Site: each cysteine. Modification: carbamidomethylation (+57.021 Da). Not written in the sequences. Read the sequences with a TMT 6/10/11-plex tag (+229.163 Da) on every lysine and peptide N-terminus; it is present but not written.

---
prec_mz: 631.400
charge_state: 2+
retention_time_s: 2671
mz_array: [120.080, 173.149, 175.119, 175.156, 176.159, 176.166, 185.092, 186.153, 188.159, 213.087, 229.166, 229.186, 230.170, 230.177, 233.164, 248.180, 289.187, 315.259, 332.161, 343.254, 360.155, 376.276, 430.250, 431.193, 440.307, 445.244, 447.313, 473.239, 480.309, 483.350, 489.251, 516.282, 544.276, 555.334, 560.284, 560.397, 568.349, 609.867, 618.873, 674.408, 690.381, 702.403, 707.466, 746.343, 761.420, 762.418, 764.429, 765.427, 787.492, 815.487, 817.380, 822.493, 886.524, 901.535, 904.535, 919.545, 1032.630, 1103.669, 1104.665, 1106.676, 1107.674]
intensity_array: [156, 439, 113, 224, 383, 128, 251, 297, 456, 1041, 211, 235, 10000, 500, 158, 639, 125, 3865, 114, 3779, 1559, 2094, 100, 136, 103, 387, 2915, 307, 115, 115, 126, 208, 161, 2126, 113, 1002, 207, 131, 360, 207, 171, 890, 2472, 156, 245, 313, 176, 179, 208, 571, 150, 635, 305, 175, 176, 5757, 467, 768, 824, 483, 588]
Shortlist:
  LPDFLAK	about even
  LPDFIAK	less likely
Mass alone cannot separate the I and L versions.
Fragment matches (best match):
| m/z | ion |
|---|---|
| 376.276 | y1 |
| 447.313 | y2 |
| 560.397 | y3 |
| 707.466 | y4 |
| 822.493 | y5 |
| 919.545 | y6 |
| 343.254 | b1 |
| 440.307 | b2 |
| 555.334 | b3 |
| 702.403 | b4 |
| 815.487 | b5 |
| 886.524 | b6 |
| 901.535 | y6-H2O |
| 315.259 | a1 |
| 674.408 | a4 |
| 787.492 | a5 |
| 185.092 | internal-PD-CO |
| 213.087 | internal-PD |
| 360.155 | internal-PDF |
| 473.239 | internal-PDFL |
| 544.276 | internal-PDFLA |
| 120.080 | immonium F |
| 230.170 | tag ion |

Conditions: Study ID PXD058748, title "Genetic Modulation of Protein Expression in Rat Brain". Sampled organism(s): Rattus norvegicus. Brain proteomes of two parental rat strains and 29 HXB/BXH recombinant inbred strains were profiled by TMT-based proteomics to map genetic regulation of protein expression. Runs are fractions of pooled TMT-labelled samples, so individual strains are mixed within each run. Protein digestion was performed with trypsin. Peptides were fragmented with HCD and the spectra were recorded on Orbitrap Fusion.